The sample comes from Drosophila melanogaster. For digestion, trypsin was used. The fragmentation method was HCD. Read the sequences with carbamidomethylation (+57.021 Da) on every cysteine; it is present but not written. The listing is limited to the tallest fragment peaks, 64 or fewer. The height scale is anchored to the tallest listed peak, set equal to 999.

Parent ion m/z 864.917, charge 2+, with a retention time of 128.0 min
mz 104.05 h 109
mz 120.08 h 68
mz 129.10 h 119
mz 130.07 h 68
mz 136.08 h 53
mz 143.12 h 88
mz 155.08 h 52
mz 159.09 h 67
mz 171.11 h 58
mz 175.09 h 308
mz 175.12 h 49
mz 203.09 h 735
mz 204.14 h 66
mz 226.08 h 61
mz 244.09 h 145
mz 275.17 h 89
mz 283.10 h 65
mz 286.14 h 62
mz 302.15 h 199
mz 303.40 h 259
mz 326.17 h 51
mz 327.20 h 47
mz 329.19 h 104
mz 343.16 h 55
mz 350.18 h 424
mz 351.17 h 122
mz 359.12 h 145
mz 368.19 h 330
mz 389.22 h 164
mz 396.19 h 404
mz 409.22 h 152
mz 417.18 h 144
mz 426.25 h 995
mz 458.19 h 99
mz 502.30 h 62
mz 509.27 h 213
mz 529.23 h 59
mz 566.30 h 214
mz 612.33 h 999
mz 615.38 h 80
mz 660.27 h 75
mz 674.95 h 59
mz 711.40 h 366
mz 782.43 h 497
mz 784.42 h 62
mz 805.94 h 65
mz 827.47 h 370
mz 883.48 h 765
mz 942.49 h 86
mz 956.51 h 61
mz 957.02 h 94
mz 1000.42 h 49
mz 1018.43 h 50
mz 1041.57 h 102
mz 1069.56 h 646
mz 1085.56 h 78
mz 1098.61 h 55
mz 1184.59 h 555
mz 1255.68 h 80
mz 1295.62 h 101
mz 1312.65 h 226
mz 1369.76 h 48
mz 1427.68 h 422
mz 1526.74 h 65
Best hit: MAVDQDWTAVWPGPR
How sure: firm
Modified residues: none; Molecular formula: C78H113N21O22S; Calculated mass: 1727.8090 Da; Explained intensity: 67%; Cleavages seen: 12 of 14; Source protein: LD06441p (mRpS35, Q9VZX6); Stretches of unproven order: M1-A2, G13-P14
What each peak is:
- 175.12: y1
- 329.19: y3
- 426.25: y4
- 612.33: y5
- 711.40: y6
- 782.43: y7
- 883.48: y8
- 1069.56: y9
- 1184.59: y10
- 1312.65: y11
- 1427.68: y12
- 1526.74: y13
- 203.09: b2
- 302.15: b3
- 417.18: b4
- 660.27: b6
- 1018.43: b9
- 409.22: y4-17
- 1295.62: y11-17
- 1000.42: b9-18
- 175.09: a2
- 143.12: int. AV-28
- 155.08: int. PG
- 171.11: int. AV
- 244.09: int. DQ
- 286.14: int. AVD
- 343.16: int. VDQ
- 359.12: int. DQD
- 458.19: int. VDQD
- 104.05: imm(M)
- 159.09: imm(W)